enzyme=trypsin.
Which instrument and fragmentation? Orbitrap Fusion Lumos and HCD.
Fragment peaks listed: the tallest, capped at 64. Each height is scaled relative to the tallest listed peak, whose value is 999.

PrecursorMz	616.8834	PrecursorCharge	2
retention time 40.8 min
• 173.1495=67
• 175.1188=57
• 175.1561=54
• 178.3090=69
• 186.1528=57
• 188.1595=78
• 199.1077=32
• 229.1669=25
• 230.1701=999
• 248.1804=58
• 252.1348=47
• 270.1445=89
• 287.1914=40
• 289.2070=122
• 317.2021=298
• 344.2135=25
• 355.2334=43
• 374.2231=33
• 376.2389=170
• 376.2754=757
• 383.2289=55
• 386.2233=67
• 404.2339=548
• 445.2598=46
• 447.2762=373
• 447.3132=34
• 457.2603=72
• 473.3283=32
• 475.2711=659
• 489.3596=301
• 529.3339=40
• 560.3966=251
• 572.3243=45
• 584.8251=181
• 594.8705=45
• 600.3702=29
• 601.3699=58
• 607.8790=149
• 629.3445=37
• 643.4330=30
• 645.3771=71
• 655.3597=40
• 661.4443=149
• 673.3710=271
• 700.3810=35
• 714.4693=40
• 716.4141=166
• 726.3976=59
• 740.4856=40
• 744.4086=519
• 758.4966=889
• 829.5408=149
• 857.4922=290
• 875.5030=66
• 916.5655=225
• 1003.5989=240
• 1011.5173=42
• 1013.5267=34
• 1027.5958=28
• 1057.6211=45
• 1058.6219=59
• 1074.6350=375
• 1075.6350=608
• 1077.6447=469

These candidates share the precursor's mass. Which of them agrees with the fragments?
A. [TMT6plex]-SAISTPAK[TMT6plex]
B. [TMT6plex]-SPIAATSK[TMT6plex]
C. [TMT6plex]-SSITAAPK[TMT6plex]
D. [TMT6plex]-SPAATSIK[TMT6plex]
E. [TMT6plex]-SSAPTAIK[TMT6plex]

Select E ([TMT6plex]-SSAPTAIK[TMT6plex]). The number of matched b and y ions is 5 for A, 4 for B, 7 for C, 6 for D and 14 for E.

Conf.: 0.99
Fragment assignments: y_1 at 376.2754; y_2 at 489.3596; y_3 at 560.3966; y_4 at 661.4443; y_5 at 758.4966; y_6 at 829.5408; y_7 at 916.5655; b_1 at 317.2021; b_2 at 404.2339; b_3 at 475.2711; b_4 at 572.3243; b_5 at 673.3710; b_6 at 744.4086; b_7 at 857.4922; y_4-H2O at 643.4330; y_5-H2O at 740.4856; b_2-H2O at 386.2233; b_3-H2O at 457.2603; b_5-H2O at 655.3597; b_6-H2O at 726.3976; a_1 at 289.2070; a_2 at 376.2389; a_3 at 447.2762; a_5 at 645.3771; a_6 at 716.4141; parent-H2O²⁺ at 607.8790; int. PT at 199.1077; int. APT-H2O at 252.1348; int. APT at 270.1445; int. PTAI at 383.2289; cleaved tag at 230.1701